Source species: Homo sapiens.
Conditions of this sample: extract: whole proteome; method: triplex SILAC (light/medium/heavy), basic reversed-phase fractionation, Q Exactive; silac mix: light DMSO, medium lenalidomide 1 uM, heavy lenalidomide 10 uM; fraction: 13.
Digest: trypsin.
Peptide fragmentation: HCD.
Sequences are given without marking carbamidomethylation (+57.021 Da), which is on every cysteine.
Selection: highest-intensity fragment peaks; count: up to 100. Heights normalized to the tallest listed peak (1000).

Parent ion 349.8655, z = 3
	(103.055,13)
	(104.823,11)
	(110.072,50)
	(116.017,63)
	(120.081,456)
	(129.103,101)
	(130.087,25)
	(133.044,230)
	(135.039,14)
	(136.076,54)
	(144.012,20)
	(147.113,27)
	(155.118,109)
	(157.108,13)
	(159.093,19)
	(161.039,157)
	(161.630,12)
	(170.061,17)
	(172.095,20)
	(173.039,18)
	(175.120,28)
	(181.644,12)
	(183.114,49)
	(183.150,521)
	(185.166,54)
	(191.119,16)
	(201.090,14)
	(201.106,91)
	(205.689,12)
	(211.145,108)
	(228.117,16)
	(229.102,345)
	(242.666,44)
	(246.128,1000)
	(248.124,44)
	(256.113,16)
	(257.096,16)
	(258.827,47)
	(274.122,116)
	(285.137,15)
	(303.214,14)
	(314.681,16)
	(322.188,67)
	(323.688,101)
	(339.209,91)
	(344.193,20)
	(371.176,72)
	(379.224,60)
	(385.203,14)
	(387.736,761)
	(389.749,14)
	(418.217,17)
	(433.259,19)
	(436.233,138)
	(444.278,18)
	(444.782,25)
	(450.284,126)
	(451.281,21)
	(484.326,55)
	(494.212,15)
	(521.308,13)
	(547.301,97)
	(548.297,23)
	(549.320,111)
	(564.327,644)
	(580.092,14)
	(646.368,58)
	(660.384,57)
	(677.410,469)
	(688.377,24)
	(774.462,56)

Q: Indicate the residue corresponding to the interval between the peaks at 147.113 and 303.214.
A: The peaks are 156.101 apart, matching arginine (R) with residue mass 156.101.

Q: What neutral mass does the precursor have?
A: First m/z − 1.00728, then × 3: 1046.575 Da.

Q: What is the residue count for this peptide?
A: It contains 8 residues.

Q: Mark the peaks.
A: 147.113 -> y1, 303.214 -> y2, 450.284 -> y3, 564.327 -> y4, 677.410 -> y5, 339.209 -> y5^2, 774.462 -> y6, 387.736 -> y6^2, 258.827 -> y6^3, 444.278 -> y7^2, 274.122 -> b2, 371.176 -> b3, 129.103 -> y1-18, 130.087 -> y1-17, 433.259 -> y3-17, 547.301 -> y4-17, 660.384 -> y5-17, 379.224 -> y6-17^2, 256.113 -> b2-18, 133.044 -> a1, 246.128 -> a2, 344.193 -> prec-17^3, 183.150 -> int. LP-28, 211.145 -> int. LP, 418.217 -> int. NFR, 120.081 -> immonium F

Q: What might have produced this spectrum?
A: CLPLNFRK, 99%